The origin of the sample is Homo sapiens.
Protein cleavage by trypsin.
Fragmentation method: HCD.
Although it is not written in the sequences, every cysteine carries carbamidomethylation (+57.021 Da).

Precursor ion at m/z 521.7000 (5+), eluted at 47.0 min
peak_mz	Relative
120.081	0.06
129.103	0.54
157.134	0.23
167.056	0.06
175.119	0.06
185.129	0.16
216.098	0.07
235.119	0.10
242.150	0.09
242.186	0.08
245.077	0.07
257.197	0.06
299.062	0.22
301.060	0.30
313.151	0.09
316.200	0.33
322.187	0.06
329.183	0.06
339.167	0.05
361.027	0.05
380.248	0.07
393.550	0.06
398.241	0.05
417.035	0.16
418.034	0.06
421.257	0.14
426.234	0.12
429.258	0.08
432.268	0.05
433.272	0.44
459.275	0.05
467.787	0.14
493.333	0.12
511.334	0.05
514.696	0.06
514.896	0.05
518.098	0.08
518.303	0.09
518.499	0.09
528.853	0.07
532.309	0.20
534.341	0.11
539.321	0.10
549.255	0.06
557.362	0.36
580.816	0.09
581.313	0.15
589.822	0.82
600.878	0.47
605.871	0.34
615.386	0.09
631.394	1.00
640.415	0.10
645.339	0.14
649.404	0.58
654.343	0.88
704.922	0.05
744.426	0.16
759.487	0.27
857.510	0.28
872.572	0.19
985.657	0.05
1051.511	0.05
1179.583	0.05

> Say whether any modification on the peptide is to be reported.
None.

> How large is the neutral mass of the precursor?
Neutral mass: 2603.464 Da; formula: (m/z − 1.00728) × 5.

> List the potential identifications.
KKKPHLMAEDEPSGALLKPLVFR
Confidence in the match: 99%
Competing matches: none

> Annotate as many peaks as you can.
y1 at 175.119, y2 at 322.187, y3 at 421.257, y4 at 534.341, y5 at 631.394, y5²⁺ at 316.200, y6 at 759.487, y6²⁺ at 380.248, y7 at 872.572, y8 at 985.657, y8²⁺ at 493.333, y9²⁺ at 528.853, y10²⁺ at 557.362, y11²⁺ at 600.878, y12²⁺ at 649.404, y12³⁺ at 433.272, b2 at 257.197, b2²⁺ at 129.103, b7²⁺ at 432.268, b8²⁺ at 467.787, b9²⁺ at 532.309, b10²⁺ at 589.822, b10³⁺ at 393.550, b11²⁺ at 654.343, y13-H2O²⁺ at 704.922, b8-NH3²⁺ at 459.275, b10-H2O²⁺ at 580.816, b11-H2O²⁺ at 645.339, p-H2O⁵⁺ at 518.098, internal AL-CO at 157.134, internal AL at 185.129, internal SGA at 216.098, internal PH at 235.119, internal GAL at 242.150, internal LK at 242.186, internal ED at 245.077, internal PSGA at 313.151, internal SGAL at 329.183, internal PSGAL at 426.234, internal PSGALL at 539.321, immonium F at 120.081, p-H2O⁵⁺ isotope at 518.303